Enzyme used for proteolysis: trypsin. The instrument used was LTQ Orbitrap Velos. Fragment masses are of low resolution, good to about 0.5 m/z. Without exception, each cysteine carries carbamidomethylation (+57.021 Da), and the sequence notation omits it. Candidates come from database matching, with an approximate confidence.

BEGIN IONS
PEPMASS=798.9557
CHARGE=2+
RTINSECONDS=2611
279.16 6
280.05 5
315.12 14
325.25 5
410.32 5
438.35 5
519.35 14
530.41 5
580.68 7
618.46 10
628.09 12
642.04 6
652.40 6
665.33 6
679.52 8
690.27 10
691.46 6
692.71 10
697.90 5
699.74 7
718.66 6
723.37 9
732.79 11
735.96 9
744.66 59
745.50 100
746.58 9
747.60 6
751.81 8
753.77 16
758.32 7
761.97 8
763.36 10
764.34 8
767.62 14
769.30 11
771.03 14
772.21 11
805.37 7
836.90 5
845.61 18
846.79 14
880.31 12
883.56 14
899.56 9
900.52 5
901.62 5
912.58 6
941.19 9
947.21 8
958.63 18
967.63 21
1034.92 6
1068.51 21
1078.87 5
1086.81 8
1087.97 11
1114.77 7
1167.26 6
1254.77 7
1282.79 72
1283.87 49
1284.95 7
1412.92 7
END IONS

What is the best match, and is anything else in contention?
GKEPVQIVQVSTVGR 99%

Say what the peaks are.
y(5) 519.35
y(6) 618.46
y(8) 845.61
y(9) 958.63
y(10) 1086.81
y(12) 1282.79
y(12) 2+ 642.04
b(3) 315.12
y(12) 13C 1283.87

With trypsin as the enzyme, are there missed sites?
1 altogether: after K2.

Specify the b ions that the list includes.
b3.

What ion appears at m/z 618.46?
That's y(6) at m/z 618.46, in other words the last 6 residues (VSTVGR), charge 1+.

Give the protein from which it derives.
Mucin-5B (MUC5B, Q98UI9), residues 21 to 35; it is shared, with other genes numbering 1.